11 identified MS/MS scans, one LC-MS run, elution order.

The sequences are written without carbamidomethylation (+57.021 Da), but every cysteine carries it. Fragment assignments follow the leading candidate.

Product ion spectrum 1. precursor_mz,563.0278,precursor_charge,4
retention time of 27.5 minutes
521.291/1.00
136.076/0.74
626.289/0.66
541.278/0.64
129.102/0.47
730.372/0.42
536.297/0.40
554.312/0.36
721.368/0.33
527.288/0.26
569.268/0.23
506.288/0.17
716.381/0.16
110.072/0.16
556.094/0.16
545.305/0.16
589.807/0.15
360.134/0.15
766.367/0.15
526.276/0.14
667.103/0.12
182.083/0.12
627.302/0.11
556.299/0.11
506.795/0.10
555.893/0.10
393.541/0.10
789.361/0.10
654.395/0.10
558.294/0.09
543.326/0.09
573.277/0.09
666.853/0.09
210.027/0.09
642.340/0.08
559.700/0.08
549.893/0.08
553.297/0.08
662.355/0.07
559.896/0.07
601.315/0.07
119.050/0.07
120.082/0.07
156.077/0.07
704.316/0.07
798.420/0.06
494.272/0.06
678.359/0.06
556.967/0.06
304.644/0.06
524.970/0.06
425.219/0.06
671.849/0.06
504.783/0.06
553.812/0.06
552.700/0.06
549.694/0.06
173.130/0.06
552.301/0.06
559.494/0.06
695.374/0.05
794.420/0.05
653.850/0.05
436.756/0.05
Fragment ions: 136.08 [imm. Y] | 182.08 [y(1)] | 304.64 [y(6)-H2O++] | 393.54 [b(12)+++] | 425.22 [y(3)] | 541.28 [b(11)++] | 569.27 [y(5)] | 573.28 [b(6)] | 589.81 [b(12)++] | 626.29 [y(6)] | 721.37 [b(15)-H2O++] | 730.37 [b(15)++] | 789.36 [y(7)]
Suggested sequence: GNSRSAPPTRGPPPSYGGSSRY selected as M+1
How sure: 90%
Mods: none
Neutral mass: 2248.082 Da (M+1 peak)

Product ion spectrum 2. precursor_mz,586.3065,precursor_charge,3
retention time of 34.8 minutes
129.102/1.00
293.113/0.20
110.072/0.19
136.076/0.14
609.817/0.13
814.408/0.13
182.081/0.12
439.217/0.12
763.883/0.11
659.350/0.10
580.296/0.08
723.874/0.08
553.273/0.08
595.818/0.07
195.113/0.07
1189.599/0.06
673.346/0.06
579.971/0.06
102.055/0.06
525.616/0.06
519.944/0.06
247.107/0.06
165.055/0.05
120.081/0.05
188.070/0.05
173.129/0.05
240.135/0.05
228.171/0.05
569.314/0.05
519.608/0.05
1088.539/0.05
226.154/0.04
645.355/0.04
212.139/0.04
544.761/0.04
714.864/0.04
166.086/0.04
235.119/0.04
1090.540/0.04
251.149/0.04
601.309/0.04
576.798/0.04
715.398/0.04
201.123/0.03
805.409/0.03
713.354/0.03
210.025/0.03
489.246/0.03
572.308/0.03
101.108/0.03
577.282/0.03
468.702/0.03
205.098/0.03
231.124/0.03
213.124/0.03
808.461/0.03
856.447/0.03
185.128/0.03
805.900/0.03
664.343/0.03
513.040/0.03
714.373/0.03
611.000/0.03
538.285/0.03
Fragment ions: 101.11 [a(1)] | 102.06 [imm. E] | 136.08 [imm. Y] | 182.08 [y(1)] | 212.14 [b(2)-H2O] | 213.12 [b(2)-NH3] | 293.11 [y(2)-H2O] | 439.22 [y(3)] | 489.25 [b(9)++] | 538.29 [y(4)] | 544.76 [b(10)-NH3++] | 553.27 [b(10)++] | 579.97 [parent-H2O+++] | 580.30 [parent-NH3+++] | 609.82 [b(11)++] | 659.35 [b(12)++] | 713.35 [y(12)++] | 763.88 [y(13)++] | 805.41 [y(14)-H2O++] | 805.90 [y(14)-NH3++] | 814.41 [y(14)++]
Suggested sequence: KTTTSRAACQLVKEY selected as M+1
How sure: 99%
Mods: only the fixed ones
Neutral mass: 1755.898 Da (M+1 peak)

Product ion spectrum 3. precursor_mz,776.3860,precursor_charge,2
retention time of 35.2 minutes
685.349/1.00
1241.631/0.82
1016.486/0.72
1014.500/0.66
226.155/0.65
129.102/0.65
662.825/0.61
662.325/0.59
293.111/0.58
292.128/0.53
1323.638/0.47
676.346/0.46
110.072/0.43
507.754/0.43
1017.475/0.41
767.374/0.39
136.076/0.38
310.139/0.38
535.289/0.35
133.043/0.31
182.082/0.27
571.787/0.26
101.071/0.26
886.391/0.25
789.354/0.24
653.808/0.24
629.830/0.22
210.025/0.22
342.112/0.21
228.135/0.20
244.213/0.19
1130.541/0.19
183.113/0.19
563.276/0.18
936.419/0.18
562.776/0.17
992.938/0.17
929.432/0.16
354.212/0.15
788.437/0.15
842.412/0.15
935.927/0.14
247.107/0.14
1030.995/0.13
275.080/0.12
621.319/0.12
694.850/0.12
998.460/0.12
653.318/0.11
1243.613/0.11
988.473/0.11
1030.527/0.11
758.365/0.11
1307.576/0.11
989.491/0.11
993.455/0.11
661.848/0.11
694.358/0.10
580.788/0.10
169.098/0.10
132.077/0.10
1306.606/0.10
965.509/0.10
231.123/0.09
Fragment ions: 101.07 [a(2)] | 136.08 [imm. Y] | 182.08 [y(1)] | 226.16 [int PK] | 228.14 [b(3)] | 292.13 [y(2)-H2O] | 293.11 [y(2)-NH3] | 310.14 [y(2)] | 354.21 [int PKQ] | 535.29 [y(4)] | 563.28 [y(9)++] | 621.32 [b(12)++] | 653.32 [y(11)-H2O++] | 653.81 [y(11)-NH3++] | 662.33 [y(11)++] | 662.83 [y(11)++ M+1] | 676.35 [b(13)-H2O++] | 685.35 [b(13)++] | 767.37 [parent-NH3++] | 842.41 [b(8)] | 1016.49 [b(10)] | 1241.63 [b(12)] | 1306.61 [y(11)-NH3] | 1323.64 [y(11)]
Suggested sequence: AGVPTMRESSPKQY selected as M+1
How sure: 90%
Mods: none
Neutral mass: 1550.757 Da (M+1 peak)

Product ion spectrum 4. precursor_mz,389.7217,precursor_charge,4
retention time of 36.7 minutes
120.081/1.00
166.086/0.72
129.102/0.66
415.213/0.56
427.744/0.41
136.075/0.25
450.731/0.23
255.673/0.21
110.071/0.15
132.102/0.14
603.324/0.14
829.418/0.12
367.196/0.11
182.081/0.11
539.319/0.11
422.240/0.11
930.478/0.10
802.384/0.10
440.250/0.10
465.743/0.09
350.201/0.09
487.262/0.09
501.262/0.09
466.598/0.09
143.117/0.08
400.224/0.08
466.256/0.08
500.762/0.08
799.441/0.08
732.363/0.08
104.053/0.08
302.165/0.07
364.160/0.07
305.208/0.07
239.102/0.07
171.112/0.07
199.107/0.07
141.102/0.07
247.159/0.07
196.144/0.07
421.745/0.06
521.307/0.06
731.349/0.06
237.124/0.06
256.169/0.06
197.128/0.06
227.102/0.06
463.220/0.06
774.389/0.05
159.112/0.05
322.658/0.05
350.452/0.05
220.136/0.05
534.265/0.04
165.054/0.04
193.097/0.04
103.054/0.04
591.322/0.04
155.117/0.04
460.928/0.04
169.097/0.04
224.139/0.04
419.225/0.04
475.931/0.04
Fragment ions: 110.07 [imm. H] | 136.08 [imm. Y] | 182.08 [y(1)] | 220.14 [b(4)-H2O++] | 224.14 [b(2)-H2O] | 239.10 [y(2)] | 302.17 [y(5)++] | 364.16 [int PEH] | 367.20 [y(3)] | 415.21 [y(7)++] | 440.25 [b(4)-NH3] | 450.73 [y(8)++] | 539.32 [b(5)-NH3] | 591.32 [int PEHVK] | 603.32 [y(5)] | 732.36 [y(6)] | 829.42 [y(7)]
Suggested sequence: QIKSVVAPEHVKGY selected as M+1
How sure: 99%
Mods: none
Neutral mass: 1554.858 Da (M+1 peak)

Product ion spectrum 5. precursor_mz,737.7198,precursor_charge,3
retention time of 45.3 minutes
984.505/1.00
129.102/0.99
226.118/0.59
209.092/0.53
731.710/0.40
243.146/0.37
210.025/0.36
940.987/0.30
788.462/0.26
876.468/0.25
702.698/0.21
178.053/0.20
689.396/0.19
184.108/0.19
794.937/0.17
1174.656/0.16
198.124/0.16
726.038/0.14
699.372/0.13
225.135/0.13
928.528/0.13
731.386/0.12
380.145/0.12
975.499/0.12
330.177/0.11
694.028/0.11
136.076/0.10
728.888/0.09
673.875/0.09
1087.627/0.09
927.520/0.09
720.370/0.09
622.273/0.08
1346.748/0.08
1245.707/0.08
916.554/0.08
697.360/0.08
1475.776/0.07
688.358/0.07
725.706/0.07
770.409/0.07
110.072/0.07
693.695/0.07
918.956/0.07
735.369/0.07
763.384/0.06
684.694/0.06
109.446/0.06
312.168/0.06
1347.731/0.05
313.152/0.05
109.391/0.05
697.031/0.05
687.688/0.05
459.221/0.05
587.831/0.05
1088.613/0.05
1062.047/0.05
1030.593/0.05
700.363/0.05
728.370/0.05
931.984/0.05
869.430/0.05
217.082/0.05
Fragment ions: 136.08 [imm. Y] | 217.08 [int SE] | 225.14 [b(2)-H2O] | 226.12 [b(2)-NH3] | 243.15 [b(2)] | 312.17 [b(3)-H2O] | 313.15 [b(3)-NH3] | 330.18 [b(3)] | 380.15 [int SEY] | 459.22 [b(4)] | 587.83 [y(11)++] | 673.88 [y(13)++] | 689.40 [y(6)] | 699.37 [y(19)+++] | 731.39 [parent-H2O+++] | 731.71 [parent-NH3+++] | 735.37 [b(6)] | 788.46 [y(7)] | 794.94 [y(15)++] | 876.47 [y(16)++] | 916.55 [y(8)] | 931.98 [y(17)-H2O++] | 940.99 [y(17)++] | 975.50 [y(18)-H2O++] | 984.51 [y(18)++] | 1030.59 [y(9)] | 1087.63 [y(10)] | 1174.66 [y(11)] | 1245.71 [y(12)] | 1346.75 [y(13)] | 1475.78 [y(14)]
Suggested sequence: NKSEYIETASGNKVSRQSVL selected as M+1
How sure: 99%
Mods: none
Neutral mass: 2210.138 Da (M+1 peak)

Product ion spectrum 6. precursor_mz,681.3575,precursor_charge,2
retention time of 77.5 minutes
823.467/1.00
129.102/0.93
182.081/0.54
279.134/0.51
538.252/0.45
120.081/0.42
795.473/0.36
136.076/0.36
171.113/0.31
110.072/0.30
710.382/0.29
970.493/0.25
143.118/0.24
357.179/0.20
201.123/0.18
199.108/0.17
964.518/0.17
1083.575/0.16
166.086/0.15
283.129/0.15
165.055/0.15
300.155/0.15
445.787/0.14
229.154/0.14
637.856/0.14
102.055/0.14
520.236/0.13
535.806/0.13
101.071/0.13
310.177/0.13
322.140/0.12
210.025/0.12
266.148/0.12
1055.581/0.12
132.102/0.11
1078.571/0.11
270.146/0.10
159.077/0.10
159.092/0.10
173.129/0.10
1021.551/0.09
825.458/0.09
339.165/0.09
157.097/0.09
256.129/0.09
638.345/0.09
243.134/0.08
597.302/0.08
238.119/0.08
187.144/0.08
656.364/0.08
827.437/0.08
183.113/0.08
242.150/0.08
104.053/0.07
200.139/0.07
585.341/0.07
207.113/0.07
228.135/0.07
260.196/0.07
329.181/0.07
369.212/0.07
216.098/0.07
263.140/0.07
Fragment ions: 136.08 [imm. Y] | 182.08 [y(1)] | 238.12 [int PTG-H2O] | 256.13 [int PTG] | 283.13 [y(2)] | 322.14 [y(3)-H2O] | 357.18 [int PTGT] | 369.21 [int IPTG] | 520.24 [y(5)-H2O] | 538.25 [y(5)] | 597.30 [b(5)] | 710.38 [b(6)] | 795.47 [a(7)] | 823.47 [b(7)]
Suggested sequence: IPDRDLIPTGTY selected as M+1
How sure: 99%
Mods: none
Neutral mass: 1360.700 Da (M+1 peak)

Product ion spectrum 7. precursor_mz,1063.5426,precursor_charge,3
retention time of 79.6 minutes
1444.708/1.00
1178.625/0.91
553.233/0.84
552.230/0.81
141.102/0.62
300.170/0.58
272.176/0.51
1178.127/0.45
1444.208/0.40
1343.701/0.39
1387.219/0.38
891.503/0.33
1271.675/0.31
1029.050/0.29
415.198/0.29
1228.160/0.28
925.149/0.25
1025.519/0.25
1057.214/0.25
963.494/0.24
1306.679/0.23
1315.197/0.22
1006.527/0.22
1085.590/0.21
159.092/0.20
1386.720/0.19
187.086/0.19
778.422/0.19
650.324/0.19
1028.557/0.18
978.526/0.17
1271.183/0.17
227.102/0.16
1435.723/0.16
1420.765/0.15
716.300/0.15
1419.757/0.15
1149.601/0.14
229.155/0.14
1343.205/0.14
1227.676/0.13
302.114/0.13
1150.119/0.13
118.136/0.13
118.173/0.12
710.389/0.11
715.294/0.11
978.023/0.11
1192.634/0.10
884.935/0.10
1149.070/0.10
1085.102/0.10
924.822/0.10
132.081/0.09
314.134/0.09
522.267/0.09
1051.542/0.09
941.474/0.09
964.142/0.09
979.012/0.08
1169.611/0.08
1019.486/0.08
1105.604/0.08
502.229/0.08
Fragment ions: 159.09 [imm. W] | 272.18 [a(2)] | 300.17 [b(2)] | 302.11 [int WD] | 415.20 [b(3)] | 502.23 [b(4)] | 522.27 [y(4)] | 650.32 [y(5)] | 710.39 [y(12)++] | 715.29 [b(7)-H2O] | 716.30 [b(7)-H2O M+1] | 778.42 [y(6)] | 884.94 [b(17)++] | 891.50 [y(7)] | 925.15 [y(26)+++] | 941.47 [b(18)++] | 963.49 [y(27)+++] | 978.53 [y(17)++] | 1006.53 [y(8)] | 1025.52 [y(28)+++] | 1029.05 [y(18)++] | 1057.21 [parent-H2O+++] | 1085.59 [y(19)++] | 1105.60 [y(9)] | 1149.07 [b(22)++] | 1150.12 [y(20)++] | 1169.61 [y(21)-H2O++] | 1178.63 [y(21)++] | 1192.63 [y(10)] | 1228.16 [y(22)++] | 1271.68 [y(23)++] | 1306.68 [y(11)] | 1315.20 [y(24)++] | 1343.70 [y(25)++] | 1387.22 [y(26)++] | 1419.76 [y(12)] | 1420.77 [y(12) M+1] | 1435.72 [y(27)-H2O++] | 1444.71 [y(27)++]
Suggested sequence: LWDSGSSVGEITGHN(deam)KVINSVDIKQSRPY selected as M+1
How sure: 90%
Mods: deamidation on N15
Neutral mass: 3187.606 Da (M+1 peak)

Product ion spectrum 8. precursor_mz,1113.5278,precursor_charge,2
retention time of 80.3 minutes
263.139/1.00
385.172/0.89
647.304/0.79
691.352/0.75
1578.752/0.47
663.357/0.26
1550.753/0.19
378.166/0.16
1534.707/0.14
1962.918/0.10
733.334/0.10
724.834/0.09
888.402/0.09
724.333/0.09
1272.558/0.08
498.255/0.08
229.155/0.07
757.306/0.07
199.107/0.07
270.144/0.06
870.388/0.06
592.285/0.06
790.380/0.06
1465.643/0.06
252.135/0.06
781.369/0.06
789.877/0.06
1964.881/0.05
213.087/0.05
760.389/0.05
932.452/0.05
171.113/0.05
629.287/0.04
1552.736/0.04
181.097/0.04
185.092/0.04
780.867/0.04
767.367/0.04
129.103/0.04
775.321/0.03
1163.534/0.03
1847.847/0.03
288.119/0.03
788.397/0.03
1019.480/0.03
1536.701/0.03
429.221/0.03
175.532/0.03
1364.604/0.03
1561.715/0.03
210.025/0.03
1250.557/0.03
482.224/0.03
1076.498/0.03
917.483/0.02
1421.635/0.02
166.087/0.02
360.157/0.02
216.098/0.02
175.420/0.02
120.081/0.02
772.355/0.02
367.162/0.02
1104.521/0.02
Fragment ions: 120.08 [imm. F] | 166.09 [y(1)] | 171.11 [int PT-CO] | 181.10 [int PT-H2O] | 185.09 [int DP-CO] | 199.11 [int PT] | 213.09 [int DP] | 216.10 [b(3)] | 252.14 [int PTA-H2O] | 263.14 [y(2)] | 270.14 [int PTA] | 288.12 [int TAD] | 360.16 [y(3)-H2O] | 378.17 [y(3)] | 385.17 [int PTAD] | 429.22 [b(5)] | 482.22 [int PTADP] | 592.29 [b(6)] | 629.29 [y(6)-H2O] | 647.30 [y(6)] | 663.36 [a(7)] | 691.35 [b(7)] | 724.33 [b(16)-H2O++] | 724.83 [b(16)-NH3++] | 733.33 [b(16)++] | 760.39 [y(7)] | 780.87 [b(17)-H2O++] | 781.37 [b(17)-NH3++] | 788.40 [b(8)] | 789.88 [b(17)++] | 790.38 [b(17)++ M+1] | 932.45 [b(10)] | 1019.48 [b(11)] | 1076.50 [b(12)] | 1104.52 [parent-NH3++] | 1163.53 [b(13)] | 1250.56 [b(14)] | 1364.60 [b(15)] | 1465.64 [b(16)] | 1534.71 [y(16)] | 1550.75 [a(17)] | 1561.72 [b(17)-NH3] | 1578.75 [b(17)] | 1962.92 [b(21)]
Suggested sequence: TGGGRYVPGSSGSSNTLPTADPF selected as M+1
How sure: 99%
Mods: none
Neutral mass: 2225.041 Da (M+1 peak)

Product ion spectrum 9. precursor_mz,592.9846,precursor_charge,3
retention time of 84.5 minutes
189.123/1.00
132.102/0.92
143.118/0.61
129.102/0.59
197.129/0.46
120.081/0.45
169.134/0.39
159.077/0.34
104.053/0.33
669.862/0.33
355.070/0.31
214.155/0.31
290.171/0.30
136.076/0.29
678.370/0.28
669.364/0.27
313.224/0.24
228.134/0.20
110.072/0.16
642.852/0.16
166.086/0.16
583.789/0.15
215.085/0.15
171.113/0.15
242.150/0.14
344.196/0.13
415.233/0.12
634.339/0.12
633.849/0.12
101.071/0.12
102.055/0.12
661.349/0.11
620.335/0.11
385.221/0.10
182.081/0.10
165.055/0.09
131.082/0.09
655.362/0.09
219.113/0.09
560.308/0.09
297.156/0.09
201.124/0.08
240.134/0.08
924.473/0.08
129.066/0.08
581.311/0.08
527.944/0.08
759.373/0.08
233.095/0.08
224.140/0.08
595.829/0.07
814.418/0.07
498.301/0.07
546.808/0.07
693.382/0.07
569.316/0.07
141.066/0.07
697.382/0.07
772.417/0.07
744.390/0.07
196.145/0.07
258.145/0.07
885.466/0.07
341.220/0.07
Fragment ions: 101.07 [a(1)] | 102.06 [imm. E] | 104.05 [imm. M] | 120.08 [imm. F] | 131.08 [int TG-CO] | 132.10 [y(1)] | 141.07 [int TG-H2O] | 159.08 [int TG] | 169.13 [int PV-CO] | 171.11 [y(2)-H2O] | 189.12 [y(2)] | 197.13 [int PV] | 214.16 [a(2)] | 215.09 [int MT-H2O] | 219.11 [int FA] | 224.14 [b(2)-H2O] | 233.10 [int MT] | 240.13 [int EK-H2O] | 242.15 [b(2)] | 258.15 [int EK] | 290.17 [y(3)] | 344.20 [int PVF] | 415.23 [int PVFA] | 560.31 [b(10)-H2O++] | 569.32 [b(10)++] | 633.85 [b(11)-H2O++] | 634.34 [b(11)-NH3++] | 642.85 [b(11)++] | 669.36 [b(12)-H2O++] | 669.86 [b(12)-NH3++] | 678.37 [b(12)++] | 814.42 [b(15)-NH3++] | 924.47 [b(8)-NH3]
Suggested sequence: QIKGEKEQPVFAMTGL selected as M+1
How sure: 90%
Mods: none
Neutral mass: 1775.932 Da (M+1 peak)

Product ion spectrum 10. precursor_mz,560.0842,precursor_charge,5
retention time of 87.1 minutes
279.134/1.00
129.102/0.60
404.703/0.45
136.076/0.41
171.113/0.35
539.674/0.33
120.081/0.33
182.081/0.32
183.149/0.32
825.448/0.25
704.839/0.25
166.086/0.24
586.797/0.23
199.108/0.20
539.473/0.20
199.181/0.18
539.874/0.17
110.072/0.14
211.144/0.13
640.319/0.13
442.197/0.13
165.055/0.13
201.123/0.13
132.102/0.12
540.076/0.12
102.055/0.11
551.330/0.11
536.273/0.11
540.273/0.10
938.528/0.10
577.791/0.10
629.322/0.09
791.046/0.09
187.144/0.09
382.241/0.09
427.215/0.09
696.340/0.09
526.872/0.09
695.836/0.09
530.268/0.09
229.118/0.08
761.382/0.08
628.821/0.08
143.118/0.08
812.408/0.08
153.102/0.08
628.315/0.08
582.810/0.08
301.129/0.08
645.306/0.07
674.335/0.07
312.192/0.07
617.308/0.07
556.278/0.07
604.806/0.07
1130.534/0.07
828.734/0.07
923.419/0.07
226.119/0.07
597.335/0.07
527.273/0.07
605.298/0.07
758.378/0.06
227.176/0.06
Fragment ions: 102.06 [imm. E] | 110.07 [imm. H] | 136.08 [imm. Y] | 171.11 [a(2)] | 182.08 [y(1)] | 183.15 [int PI-CO] | 199.11 [b(2)] | 199.18 [int II-CO] | 201.12 [int DI-CO] | 211.14 [int PI] | 227.18 [int II] | 229.12 [int DI] | 279.13 [y(2)] | 301.13 [int HY] | 312.19 [b(3)] | 382.24 [b(7)-H2O++] | 404.70 [y(6)++] | 427.22 [y(10)+++] | 442.20 [y(3)] | 530.27 [int TKHY] | 539.47 [y(22)^5] | 539.67 [y(22)^5 M+1] | 539.87 [y(22)^5 M+2] | 540.08 [y(22)^5 M+3] | 556.28 [parent-NH3^5] | 577.79 [b(10)-H2O++] | 582.81 [y(9)++] | 586.80 [b(10)++] | 628.32 [b(11)-H2O++] | 628.82 [b(11)-H2O++ M+1] | 629.32 [b(11)-H2O++ M+2] | 640.32 [y(10)++] | 695.84 [y(11)-H2O++] | 696.34 [y(11)-H2O++ M+1] | 704.84 [y(11)++] | 758.38 [b(13)++] | 761.38 [y(12)++] | 923.42 [y(7)]
Suggested sequence: TPIIKDIM(ox)EDTIEDKLDTKHYPY selected as M+2
How sure: 99%
Mods: oxidation on M8
Neutral mass: 2795.385 Da (M+2 peak)

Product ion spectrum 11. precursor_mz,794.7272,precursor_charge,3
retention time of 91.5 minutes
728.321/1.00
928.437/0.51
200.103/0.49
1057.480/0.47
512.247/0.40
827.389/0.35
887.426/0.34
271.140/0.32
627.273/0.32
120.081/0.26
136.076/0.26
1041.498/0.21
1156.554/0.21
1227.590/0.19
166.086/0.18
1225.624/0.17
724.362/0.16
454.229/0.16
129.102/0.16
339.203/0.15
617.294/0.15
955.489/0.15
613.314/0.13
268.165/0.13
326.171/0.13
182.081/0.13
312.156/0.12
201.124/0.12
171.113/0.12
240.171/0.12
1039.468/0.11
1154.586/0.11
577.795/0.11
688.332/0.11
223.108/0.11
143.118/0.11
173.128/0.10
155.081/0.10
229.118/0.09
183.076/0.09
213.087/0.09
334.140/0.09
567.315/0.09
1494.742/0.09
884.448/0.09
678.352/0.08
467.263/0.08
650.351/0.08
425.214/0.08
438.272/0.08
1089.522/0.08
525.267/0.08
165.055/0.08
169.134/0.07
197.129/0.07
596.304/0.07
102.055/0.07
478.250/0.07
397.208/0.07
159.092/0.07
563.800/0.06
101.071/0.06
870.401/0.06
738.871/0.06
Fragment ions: 101.07 [imm. Q] | 102.06 [imm. E] | 136.08 [imm. Y] | 143.12 [int GI-CO] | 155.08 [int PG] | 169.13 [int PV-CO] | 171.11 [int GI] | 173.13 [int TV-CO] | 182.08 [y(1)] | 183.08 [b(2)-NH3] | 197.13 [int PV] | 200.10 [b(2)] | 201.12 [int TV] | 229.12 [int VE] | 268.17 [int APV] | 271.14 [b(3)] | 326.17 [int PVE] | 339.20 [int PGIA] | 397.21 [int APVE] | 425.21 [y(3)] | 438.27 [int PGIAV] | 454.23 [int PVEQ] | 467.26 [b(5)] | 512.25 [y(4)] | 567.32 [int PGIAVE] | 596.30 [b(6)] | 617.29 [int PVEQY] | 627.27 [y(5)] | 724.36 [b(7)] | 728.32 [y(6)] | 738.87 [y(14)-H2O++] | 827.39 [y(7)] | 870.40 [b(8)-NH3] | 887.43 [b(8)] | 928.44 [y(8)] | 1039.47 [y(9)-H2O] | 1041.50 [b(10)] | 1057.48 [y(9)] | 1154.59 [b(11)] | 1156.55 [y(10)] | 1225.62 [b(12)] | 1227.59 [y(11)] | 1494.74 [y(14)]
Suggested sequence: AQAPVEQYPGIAVETVTDSSRY selected as M+1
How sure: 99%
Mods: none
Neutral mass: 2381.160 Da (M+1 peak)

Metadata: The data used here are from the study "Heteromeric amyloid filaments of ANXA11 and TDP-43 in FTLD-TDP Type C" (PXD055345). Organism(s): Homo sapiens. Conditions of this sample: material: prefrontal cortex, sarkosyl-insoluble filament extract; clinical group: FTLD-TDP type C; extract: sarkosyl-insoluble, chymotrypsin digest; fraction: 3. Cleavage enzyme: chymotrypsin. The measurements used Q Exactive Plus as the mass spectrometer and HCD for fragmentation.